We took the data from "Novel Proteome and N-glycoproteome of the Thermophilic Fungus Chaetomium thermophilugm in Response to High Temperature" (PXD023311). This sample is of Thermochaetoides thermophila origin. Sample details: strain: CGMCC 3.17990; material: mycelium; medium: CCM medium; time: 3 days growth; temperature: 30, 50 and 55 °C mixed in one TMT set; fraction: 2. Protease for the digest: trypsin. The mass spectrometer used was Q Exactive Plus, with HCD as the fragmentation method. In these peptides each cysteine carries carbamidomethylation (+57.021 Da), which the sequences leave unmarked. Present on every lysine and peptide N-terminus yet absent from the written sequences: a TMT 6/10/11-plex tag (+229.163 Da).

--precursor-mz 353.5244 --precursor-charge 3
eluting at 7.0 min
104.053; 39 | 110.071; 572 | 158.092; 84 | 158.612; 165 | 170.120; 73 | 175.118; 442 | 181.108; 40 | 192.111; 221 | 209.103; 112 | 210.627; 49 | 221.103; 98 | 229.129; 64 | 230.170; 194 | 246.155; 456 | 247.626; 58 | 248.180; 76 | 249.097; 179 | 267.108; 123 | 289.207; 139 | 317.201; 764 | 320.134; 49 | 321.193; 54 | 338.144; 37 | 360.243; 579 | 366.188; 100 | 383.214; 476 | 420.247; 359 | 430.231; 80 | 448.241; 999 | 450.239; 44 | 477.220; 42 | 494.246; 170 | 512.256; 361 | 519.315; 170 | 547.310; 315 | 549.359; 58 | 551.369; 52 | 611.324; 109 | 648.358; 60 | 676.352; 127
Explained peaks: 175.12 is y1, 246.16 is y2, 383.21 is y3, 192.11 is y3++, 512.26 is y4, 611.32 is y5, 317.20 is b1, 448.24 is b2, 547.31 is b3, 676.35 is b4, 158.09 is y1-NH3, 229.13 is y2-NH3, 366.19 is y3-NH3, 494.25 is y4-H2O, 247.63 is y4-H2O++, 430.23 is b2-H2O, 289.21 is a1, 420.25 is a2, 519.32 is a3, 648.36 is a4, 181.11 is int HA-CO, 209.10 is int HA, 249.10 is int EH-H2O, 267.11 is int EH, 320.13 is int EHA-H2O, 338.14 is int EHA, 104.05 is M immonium, 110.07 is H immonium, 230.17 is whole tag
Sequence: SMVEHAR [0.99]
Mods: only the fixed ones
Chemical formula: C41[13C]4H76N13[15N]O13S
Calculated mass: 1057.5542 Da
Precursor mass error: -2.6 ppm
Explained intensity: 84%
Bonds covered: 6 of 6
Species: Chaetomium thermophilum
Measured neutral mass: 1057.551 Da
Residues the ladder does not order: none